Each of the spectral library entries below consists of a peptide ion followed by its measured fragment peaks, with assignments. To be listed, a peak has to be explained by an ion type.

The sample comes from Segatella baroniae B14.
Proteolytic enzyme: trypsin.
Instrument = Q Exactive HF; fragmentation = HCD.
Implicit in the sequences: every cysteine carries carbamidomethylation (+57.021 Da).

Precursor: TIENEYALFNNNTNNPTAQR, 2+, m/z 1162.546
1390.6436[1000][y12]  572.3138[800][y5]  1243.5747[790][y11]  1503.7296[597][y13]  1574.7656[519][y14]  1129.5327[318][y10]  686.3577[258][y6]  1737.8304[252][y15]  1015.4900[230][y9]  901.4467[210][y8]
1373.6179[194][y12-NH3]  800.3995[183][y7]  587.2660[182][b5]  187.1437[171][a2]  303.1765[163][y2]  1226.5508[155][y11-NH3]  374.2136[153][y3]  803.3552[151][b7-H2O]  804.3469[131][b7-NH3]  244.0922[119][internal EN]
373.1352[115][internal ENE]  1486.7032[113][y13-NH3]  407.1550[107][internal NEY]  1557.7432[107][y14-NH3]  175.1187[104][y1]  821.3669[97][b7]  215.1387[85][b2]  570.2422[84][b5-NH3]  355.1239[84][internal ENE-H2O]  569.2556[82][b5-H2O]
226.0816[70][internal EN-H2O]  1112.5066[68][y10-NH3]  478.1914[67][internal NEYA]  733.3059[67][b6-NH3]  732.3186[65][b6-H2O]  916.4370[64][b8-H2O]  555.2896[62][y5-NH3]  917.4290[62][b8-NH3]  934.4504[61][b8]  458.2245[58][b4]
1720.8047[57][y15-NH3]  475.2614[56][y4]  750.3304[53][b6]  998.4623[52][y9-NH3]  344.1811[50][b3]  669.3306[43][y6-NH3]  1866.8854[43][y16]
Confidence in the match: 99%

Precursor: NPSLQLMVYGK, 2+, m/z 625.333
367.1969[1000][y3]  204.1340[603][y2]  710.3897[595][y6]  597.3056[518][y5]  466.2655[457][y4]  951.5314[456][y8]  136.0755[442][imm. Y]  212.1026[436][b2]  838.4472[384][y7]  568.3123[367][y10(2+)]
1038.5594[348][y9]  195.0762[320][b2-NH3]  281.1239[300][b3-H2O]  821.4236[258][y7-NH3]  129.1022[243][y1-H2O]  147.1125[196][y1]  282.1064[188][b3-NH3]  184.1078[168][a2]  173.1283[156][internal SL-CO]  186.1234[138][y2-H2O]
242.1495[132][internal LQ]  185.0920[126][internal PS]  373.1894[110][internal QLM]  299.1342[102][b3]  426.2349[100][internal PSLQ]  101.0712[97][imm. Q]  394.2101[95][b4-H2O]  130.0862[94][y1-NH3]  653.3635[92][b6]  157.0969[86][internal PS-CO]
523.2498[84][b5-NH3]  636.3339[78][b6-NH3]  472.2599[77][internal QLMV]  201.1230[77][internal SL]  355.2334[74][internal LQL]  167.0814[74][internal PS-H2O]  344.1983[72][internal LMV]
Confidence in the match: 99%

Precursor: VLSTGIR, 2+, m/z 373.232
86.0970[1000][imm. L/I]  533.3049[913][y5]  72.0814[895][imm. V]  185.1650[678][a2]  175.1191[169][y1]  646.3890[152][y6]  213.1598[148][b2]  446.2729[87][y4]  345.2244[52][y3]  328.1977[44][y3-NH3]
158.0926[39][y1-NH3]  628.3774[32][y6-H2O]  515.2927[30][y5-H2O]  516.2774[29][y5-NH3]  201.1242[22][internal LS]  173.1286[22][internal LS-CO]
Confidence in the match: 99%